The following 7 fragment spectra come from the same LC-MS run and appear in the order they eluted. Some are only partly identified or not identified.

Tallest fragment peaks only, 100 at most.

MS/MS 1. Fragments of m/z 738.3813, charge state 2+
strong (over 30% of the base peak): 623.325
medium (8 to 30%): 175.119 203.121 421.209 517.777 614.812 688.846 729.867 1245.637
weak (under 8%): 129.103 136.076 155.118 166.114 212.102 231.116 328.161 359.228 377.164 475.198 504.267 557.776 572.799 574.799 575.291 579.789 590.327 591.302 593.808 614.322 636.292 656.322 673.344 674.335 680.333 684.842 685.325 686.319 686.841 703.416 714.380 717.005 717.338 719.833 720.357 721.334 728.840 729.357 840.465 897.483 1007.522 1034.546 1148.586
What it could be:
- VMPNH[+57.0215]HLSQTVR - 70%
Measured neutral mass: 1474.748 Da
Marked peaks: 175.119 is y1, 203.121 is a2, 212.102 is int. PN, 231.116 is b2, 517.777 is y8^2+, 574.799 is y9^2+, 590.327 is y5, 614.322 is y10-H2O^2+, 614.812 is y10-NH3^2+, 623.325 is y10^2+, 636.292 is b5, 656.322 is int. PNH[+57.0215]HL, 680.333 is y11-NH3^2+, 688.846 is y11^2+, 703.416 is y6, 729.867 is prec-NH3^2+, 840.465 is y7, 1034.546 is y8, 1148.586 is y9, 1245.637 is y10

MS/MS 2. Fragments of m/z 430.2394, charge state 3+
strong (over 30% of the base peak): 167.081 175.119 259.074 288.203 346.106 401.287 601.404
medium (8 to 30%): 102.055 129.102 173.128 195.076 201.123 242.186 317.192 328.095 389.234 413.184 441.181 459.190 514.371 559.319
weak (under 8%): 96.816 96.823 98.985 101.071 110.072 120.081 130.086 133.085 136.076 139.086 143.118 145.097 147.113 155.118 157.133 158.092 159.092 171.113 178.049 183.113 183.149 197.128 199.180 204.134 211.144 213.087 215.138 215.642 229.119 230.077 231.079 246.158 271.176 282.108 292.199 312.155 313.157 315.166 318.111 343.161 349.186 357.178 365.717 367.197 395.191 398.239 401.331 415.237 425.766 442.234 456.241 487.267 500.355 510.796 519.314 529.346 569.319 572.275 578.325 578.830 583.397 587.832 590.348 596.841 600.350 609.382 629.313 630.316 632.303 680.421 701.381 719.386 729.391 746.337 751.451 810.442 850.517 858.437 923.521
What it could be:
- DLQVIEATATVK at M+1 - 35%
Measured neutral mass: 1287.696 Da (M+1 peak)
Marked peaks: 101.071 is Imm-Q, 102.055 is Imm-E, 129.102 is y1-H2O, 130.086 is y1-NH3, 147.113 is y1, 201.123 is a2, 229.119 is b2, 357.178 is b3, 456.241 is b4, 519.314 is y5, 569.319 is b5, 578.325 is y11-NH3^2+, 578.830 is y11-NH3^2+ iso1, 590.348 is y6, 701.381 is y7-H2O, 719.386 is y7

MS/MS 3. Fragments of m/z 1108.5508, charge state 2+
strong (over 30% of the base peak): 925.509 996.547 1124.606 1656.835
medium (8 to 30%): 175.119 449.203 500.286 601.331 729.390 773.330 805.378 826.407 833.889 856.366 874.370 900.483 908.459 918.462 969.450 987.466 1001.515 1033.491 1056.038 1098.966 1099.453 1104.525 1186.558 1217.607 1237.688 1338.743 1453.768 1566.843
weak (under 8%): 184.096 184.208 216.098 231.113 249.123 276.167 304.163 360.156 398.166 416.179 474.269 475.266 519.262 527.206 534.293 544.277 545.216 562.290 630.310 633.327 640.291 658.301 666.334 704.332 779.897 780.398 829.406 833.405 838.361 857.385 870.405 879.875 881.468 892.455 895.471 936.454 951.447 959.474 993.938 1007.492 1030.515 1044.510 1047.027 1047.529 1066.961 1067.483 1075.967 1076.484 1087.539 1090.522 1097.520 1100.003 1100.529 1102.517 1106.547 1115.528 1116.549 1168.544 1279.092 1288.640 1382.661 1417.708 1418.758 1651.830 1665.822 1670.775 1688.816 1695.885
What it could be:
- SAGAEELDTLQAPVQM[+57.0215]TLER - 50%
- SAGAEELDTLQAPVQMTLE[+57.0215]R - 20%
The site of the modification is ambiguous.
Measured neutral mass: 2215.087 Da
Marked peaks for the leading candidate: 175.119 is y1, 216.098 is b3, 304.163 is y2, 398.166 is b5-H2O, 416.179 is b5, 500.286 is y4-H2O, 527.206 is b6-H2O, 545.216 is b6, 630.310 is a7, 640.291 is b7-H2O, 658.301 is b7, 773.330 is b8, 779.897 is y13^2+, 780.398 is y13^2+ iso1, 856.366 is b9-H2O, 874.370 is b9, 892.455 is y15-NH3^2+, 969.450 is b10-H2O, 987.466 is b10, 1030.515 is y8, 1056.038 is y19-H2O^2+, 1097.520 is b11-H2O, 1115.528 is b11, 1168.544 is b12-H2O, 1186.558 is b12, 1382.661 is b14

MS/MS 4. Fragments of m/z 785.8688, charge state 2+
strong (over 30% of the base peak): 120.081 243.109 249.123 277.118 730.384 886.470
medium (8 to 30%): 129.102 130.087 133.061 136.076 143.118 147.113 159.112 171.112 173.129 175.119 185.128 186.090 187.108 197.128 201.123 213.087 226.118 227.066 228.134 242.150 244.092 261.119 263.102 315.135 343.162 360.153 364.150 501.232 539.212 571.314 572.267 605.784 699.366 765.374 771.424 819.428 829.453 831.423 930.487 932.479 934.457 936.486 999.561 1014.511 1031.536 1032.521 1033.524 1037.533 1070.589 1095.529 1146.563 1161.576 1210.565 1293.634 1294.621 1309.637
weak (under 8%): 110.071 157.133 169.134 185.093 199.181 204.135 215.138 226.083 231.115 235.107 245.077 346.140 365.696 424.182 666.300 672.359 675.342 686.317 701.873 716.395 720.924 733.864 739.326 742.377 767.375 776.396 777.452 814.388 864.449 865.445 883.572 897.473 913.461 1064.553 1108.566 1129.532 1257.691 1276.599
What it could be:
- FEFDTVDKLDVQN at M+1 - 90%
Modifications: none
Cleavages seen: 10 of 12
Measured neutral mass: 1569.723 Da (M+1 peak)
Order not fixed by the main ion series: F1-E2, K8-L9
Marked peaks: 120.081 is Imm-F, 133.061 is y1, 173.129 is int. TV-CO, 201.123 is int. TV, 228.134 is int. VQ, 235.107 is int. FD-CO, 243.109 is y2-H2O, 244.092 is y2-NH3, 249.123 is a2, 261.119 is y2, 263.102 is int. FD, 277.118 is b2, 343.162 is y3-NH3, 346.140 is int. FDT-H2O, 364.150 is int. FDT, 424.182 is b3, 539.212 is b4, 605.784 is b10^2+, 699.366 is y6-NH3, 716.395 is y6, 739.326 is b6, 814.388 is y7-NH3, 831.423 is y7, 913.461 is y8-NH3, 930.487 is y8, 1014.511 is y9-NH3, 1031.536 is y9, 1095.529 is b9, 1129.532 is y10-NH3, 1146.563 is y10, 1210.565 is b10, 1276.599 is y11-NH3, 1293.634 is y11, 1309.637 is b11

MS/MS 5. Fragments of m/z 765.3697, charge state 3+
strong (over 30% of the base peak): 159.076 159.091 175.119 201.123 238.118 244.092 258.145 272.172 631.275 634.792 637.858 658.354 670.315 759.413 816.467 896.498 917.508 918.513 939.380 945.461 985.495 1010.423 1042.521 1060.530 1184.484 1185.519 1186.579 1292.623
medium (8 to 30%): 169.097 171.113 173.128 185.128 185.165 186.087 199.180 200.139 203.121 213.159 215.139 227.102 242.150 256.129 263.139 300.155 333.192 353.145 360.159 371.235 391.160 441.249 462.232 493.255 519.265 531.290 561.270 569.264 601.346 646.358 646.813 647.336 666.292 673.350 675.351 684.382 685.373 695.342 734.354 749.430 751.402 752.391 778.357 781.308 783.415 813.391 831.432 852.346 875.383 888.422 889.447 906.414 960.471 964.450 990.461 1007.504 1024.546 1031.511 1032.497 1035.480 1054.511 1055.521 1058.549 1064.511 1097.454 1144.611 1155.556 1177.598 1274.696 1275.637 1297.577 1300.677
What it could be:
- LGYVEADGTWSAGPETPLDWK at M+2 - 80%
Measured neutral mass: 2293.087 Da (M+2 peak)
Marked peaks: 159.091 is Imm-W, 171.113 is b2, 333.192 is y2, 493.255 is y8^2+, 658.354 is y5, 759.413 is y6, 888.422 is b9-H2O, 906.414 is b9, 985.495 is y8, 1042.521 is y9

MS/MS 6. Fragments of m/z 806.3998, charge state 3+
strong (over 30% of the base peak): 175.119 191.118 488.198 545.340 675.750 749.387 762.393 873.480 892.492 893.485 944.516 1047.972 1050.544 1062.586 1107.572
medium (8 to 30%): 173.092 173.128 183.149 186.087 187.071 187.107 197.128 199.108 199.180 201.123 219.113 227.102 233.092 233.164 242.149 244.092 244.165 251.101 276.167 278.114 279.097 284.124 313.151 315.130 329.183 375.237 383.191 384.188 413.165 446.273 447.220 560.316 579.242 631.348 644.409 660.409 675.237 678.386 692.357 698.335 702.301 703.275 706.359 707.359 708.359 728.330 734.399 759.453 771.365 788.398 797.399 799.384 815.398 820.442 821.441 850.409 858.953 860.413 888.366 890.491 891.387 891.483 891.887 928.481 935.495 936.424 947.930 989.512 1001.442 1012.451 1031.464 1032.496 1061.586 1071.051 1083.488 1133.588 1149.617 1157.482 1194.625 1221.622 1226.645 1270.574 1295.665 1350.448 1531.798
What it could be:
- TASAASTNYSLQNYANDVVATVR at M+1 - 90%
Modifications: none
Cleavages seen: 10 of 22
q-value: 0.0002
Measured neutral mass: 2416.178 Da (M+1 peak)
Order not fixed by the main ion series: T1-A2, S3-Q12, N16-D17, T21-V22
Marked peaks: 173.092 is b2, 175.119 is y1, 313.151 is b4-H2O, 375.237 is y3, 384.188 is b5-H2O, 446.273 is y4, 545.340 is y5, 644.409 is y6, 873.480 is y8, 944.516 is y9, 1107.572 is y10, 1221.622 is y11, 1531.798 is y14-H2O

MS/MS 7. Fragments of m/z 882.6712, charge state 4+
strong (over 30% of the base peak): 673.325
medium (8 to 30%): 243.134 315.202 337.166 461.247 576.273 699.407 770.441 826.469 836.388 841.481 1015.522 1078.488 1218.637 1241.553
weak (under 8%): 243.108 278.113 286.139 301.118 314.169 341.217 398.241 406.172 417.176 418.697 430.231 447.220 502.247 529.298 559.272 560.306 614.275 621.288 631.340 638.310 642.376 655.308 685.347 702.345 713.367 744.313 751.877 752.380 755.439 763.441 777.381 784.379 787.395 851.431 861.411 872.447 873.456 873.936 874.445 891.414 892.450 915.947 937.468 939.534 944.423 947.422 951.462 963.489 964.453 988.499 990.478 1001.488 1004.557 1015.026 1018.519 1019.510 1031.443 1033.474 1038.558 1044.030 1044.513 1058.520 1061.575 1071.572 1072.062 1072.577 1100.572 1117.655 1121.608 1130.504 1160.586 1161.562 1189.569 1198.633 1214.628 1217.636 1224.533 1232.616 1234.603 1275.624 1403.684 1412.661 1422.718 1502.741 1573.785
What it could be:
- LEAAEKLAGNYDQVAQEAVDAVYNQYPN[+0.9840]GATGR at M+1 - 90%
Modifications: deamidation on N28
Cleavages seen: 20 of 32
Measured neutral mass: 3526.656 Da (M+1 peak)
Order not fixed by the main ion series: L1-E2, A4-L7, G9-Y11, V19-D20, A21-V22, G29-R33
Marked peaks: 243.108 is int. NQ, 243.134 is b2, 278.113 is int. NY, 286.139 is int. AVD, 314.169 is b3, 337.166 is y7^2+, 406.172 is int. YNQ, 418.697 is y8^2+, 461.247 is y5, 576.273 is y6, 621.288 is y11^2+, 638.310 is b12^2+, 655.308 is y7-H2O, 673.325 is y7, 702.345 is b13^2+, 751.877 is b14^2+, 752.380 is b14^2+ iso1, 755.439 is b7, 787.395 is b15^2+, 826.469 is b8, 836.388 is y8, 851.431 is b16^2+, 915.947 is b17^2+, 947.422 is y9-NH3, 951.462 is b18^2+, 964.453 is y9, 1058.520 is b20^2+, 1078.488 is y10, 1160.586 is b11, 1224.533 is y11-NH3, 1241.553 is y11, 1275.624 is b12, 1403.684 is b13, 1502.741 is b14, 1573.785 is b15

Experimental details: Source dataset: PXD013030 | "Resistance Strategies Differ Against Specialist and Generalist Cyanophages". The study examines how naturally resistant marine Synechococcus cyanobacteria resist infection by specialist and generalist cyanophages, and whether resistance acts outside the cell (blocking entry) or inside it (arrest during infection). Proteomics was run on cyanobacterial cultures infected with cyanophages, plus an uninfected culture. Sample conditions: organism: Synechococcus; treatment: uninfected. The digestion used trypsin. Instrument: Q Exactive, HCD.